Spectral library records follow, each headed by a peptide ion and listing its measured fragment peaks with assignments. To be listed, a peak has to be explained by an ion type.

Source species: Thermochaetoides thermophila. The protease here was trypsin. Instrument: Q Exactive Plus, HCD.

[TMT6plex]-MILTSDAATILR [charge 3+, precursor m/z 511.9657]
115.0863 3 <int. AA-28>; 143.0811 3 <int. AA>; 158.0919 3 <y1-17>; 159.0760 5 <int. DA-28>; 175.1184 25 <y1>; 187.0708 5 <int. DA>; 187.1437 6 <int. LT-28>; 203.0657 9 <int. SD>; 215.1385 6 <int. LT>; 230.1694 6 <whole tag>;
271.1756 11 <y2-17>; 274.1026 5 <int. SDA>; 286.1022 10 <int. TSD-18>; 288.2021 15 <y2>; 304.1126 6 <int. TSD>; 313.7023 3 <y6-18(2+)>; 333.2154 5 <a1>; 361.2097 29 <b1>; 401.2858 21 <y3>; 446.2979 10 <a2>;
474.2933 99 <b2>; 502.3334 67 <y4>; 555.3594 11 <y5-18>; 559.3844 5 <a3>; 573.3703 69 <y5>; 587.3773 100 <b3>; 626.3969 8 <y6-18>; 644.4064 51 <y6>; 660.4306 3 <a4>; 670.4148 21 <b4-18>;
688.4268 25 <b4>; 741.4251 6 <y7-18>; 757.4470 9 <b5-18>; 759.4345 33 <y7>; 775.4570 7 <b5>; 828.4539 10 <y8-18>; 846.4660 33 <y8>; 872.4741 5 <b6-18>; 890.4836 47 <b6>; 929.5042 3 <y9-18>;
947.5142 11 <y9>; 961.5190 8 <b7>
Certainty: near certain, 99%

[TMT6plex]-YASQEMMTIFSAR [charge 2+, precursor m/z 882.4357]
120.0804 9 <imm(F)>; 158.0920 12 <y1-17>; 175.1185 37 <y1>; 229.1287 8 <y2-17>; 230.1696 100 <whole tag>; 246.1557 9 <y2>; 333.1875 10 <y3>; 365.2371 29 <a1>; 393.2324 49 <b1>; 404.7044 8 <y7-17(2+)>;
436.2747 12 <a2>; 463.2303 8 <y4-17>; 464.2687 33 <b2>; 480.2567 9 <y4>; 551.3019 10 <b3>; 593.3399 7 <y5>; 679.3592 17 <b4>; 694.3884 12 <y6>; 780.4044 7 <a5>; 808.4033 56 <b5>;
825.4264 7 <y7>; 873.4262 26 <parent-18(2+)>; 873.9208 32 <parent-17(2+)>; 939.4448 39 <b6>; 956.4674 28 <y8>; 1070.4843 24 <b7>; 1085.5066 19 <y9>; 1153.5160 21 <b8-18>; 1171.5273 30 <b8>; 1213.5637 14 <y10>;
1266.5955 12 <b9-18>; 1284.6064 14 <b9>; 1300.5983 38 <y11>; 1371.6346 60 <y12>; 1431.6699 9 <b10>
Certainty: near certain, 99%

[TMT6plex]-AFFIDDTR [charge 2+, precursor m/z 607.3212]
120.0805 37 <imm(F)>; 158.0916 9 <y1-17>; 175.1187 41 <y1>; 230.1696 86 <whole tag>; 276.1657 100 <y2>; 301.2061 19 <b1>; 391.1911 11 <y3>; 448.2752 13 <b2>; 595.3413 17 <b3>; 708.4254 10 <b4>;
823.4521 28 <b5>; 938.4802 72 <b6>
Certainty: near certain, 99%

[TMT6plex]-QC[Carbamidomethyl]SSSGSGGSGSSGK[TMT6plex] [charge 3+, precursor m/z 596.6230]
145.0602 21 <int. SG>; 184.0717 9 <int. GSG-18>; 202.0813 14 <int. GSG>; 230.1690 17 <whole tag>; 260.6675 13 <y3(2+)>; 323.6886 14 <y5-18(2+)>; 358.2280 19 <b1>; 376.2741 17 <y1>; 433.2957 100 <y2>; 518.2594 16 <b2>;
520.3274 84 <y3>; 605.2897 25 <b3>; 607.3582 42 <y4>; 646.3739 11 <y5-18>; 664.3245 8 <a4>; 664.3815 80 <y5>; 674.3141 12 <b4-18>; 692.3204 46 <b4>; 751.4158 20 <y6>; 761.3439 8 <b5-18>;
779.3522 27 <b5>; 808.4370 12 <y7>; 818.3658 11 <b6-18>; 836.3741 35 <b6>; 865.4521 10 <y8>; 895.4134 13 <a7>; 923.4058 39 <b7>; 962.4166 9 <b8-18>; 980.4260 35 <b8>; 1037.4485 32 <b9>;
1124.4802 14 <b10>
Certainty: near certain, 99%